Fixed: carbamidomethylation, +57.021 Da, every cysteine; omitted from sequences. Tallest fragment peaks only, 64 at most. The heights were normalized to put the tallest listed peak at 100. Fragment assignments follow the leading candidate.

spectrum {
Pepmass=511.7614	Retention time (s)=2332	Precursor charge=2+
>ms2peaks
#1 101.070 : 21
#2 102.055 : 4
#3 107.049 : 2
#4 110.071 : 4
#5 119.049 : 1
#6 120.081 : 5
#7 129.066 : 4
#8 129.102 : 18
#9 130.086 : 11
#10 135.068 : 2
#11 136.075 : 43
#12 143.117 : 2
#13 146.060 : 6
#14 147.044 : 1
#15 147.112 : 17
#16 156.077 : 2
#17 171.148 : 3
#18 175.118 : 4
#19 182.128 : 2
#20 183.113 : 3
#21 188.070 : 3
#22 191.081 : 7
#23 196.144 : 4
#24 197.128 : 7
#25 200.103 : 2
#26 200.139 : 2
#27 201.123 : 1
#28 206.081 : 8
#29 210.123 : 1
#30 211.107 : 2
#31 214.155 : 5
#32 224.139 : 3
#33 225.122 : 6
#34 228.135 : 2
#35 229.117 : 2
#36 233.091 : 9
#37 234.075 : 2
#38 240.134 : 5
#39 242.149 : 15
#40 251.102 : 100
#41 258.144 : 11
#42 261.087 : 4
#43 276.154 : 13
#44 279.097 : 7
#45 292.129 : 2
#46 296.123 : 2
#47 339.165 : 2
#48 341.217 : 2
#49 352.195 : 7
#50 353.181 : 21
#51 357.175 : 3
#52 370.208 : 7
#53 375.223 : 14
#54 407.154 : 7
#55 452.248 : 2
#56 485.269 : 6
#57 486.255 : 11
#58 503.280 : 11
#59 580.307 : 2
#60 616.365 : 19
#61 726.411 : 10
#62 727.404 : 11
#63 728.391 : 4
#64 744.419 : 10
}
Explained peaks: y1 +K at 147.112; y2 +E at 276.154; y3 +V at 375.223; y4 +Q at 503.280; y5 +I at 616.365; y6 +Q at 744.419; b2 +DY at 279.097; b3 +Q at 407.154; y1-18 at 129.102; y1-17 at 130.086; y2-18 at 258.144; y4-18 at 485.269; y4-17 at 486.255; y6-18 at 726.411; b2-18 at 261.087; a2 at 251.102; internal-QV-28 at 200.139; internal-VE-28 at 201.123; internal-VE-18 at 211.107; internal-QI-28 at 214.155; internal-QV at 228.135; internal-VE at 229.117; internal-QI at 242.149; internal-YQ at 292.129; internal-QVE-18 at 339.165; internal-IQV at 341.217; internal-QVE at 357.175; internal-QIQ at 370.208; immonium Q at 101.070; immonium E at 102.055; immonium Y at 136.075
Suggested sequence: DYQIQVEK, near certain, 99%
PTMs: none
Theoretical neutral mass: 1021.5080 Da
Error: +0.2 ppm
Intensity explained: 72%
Bonds covered: 6 of 7
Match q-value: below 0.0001
Protein match: HTH cro/C1-type domain-containing protein (HMPREF9195_02266, A0AA87TE20)
Position in protein: 174-181
Order not shown by the fragments: D1-Y2

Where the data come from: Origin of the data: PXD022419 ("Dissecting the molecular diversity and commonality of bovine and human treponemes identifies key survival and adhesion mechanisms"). Sample details: material: cell pellet. The digestion used trypsin. The instrument used was Q Exactive.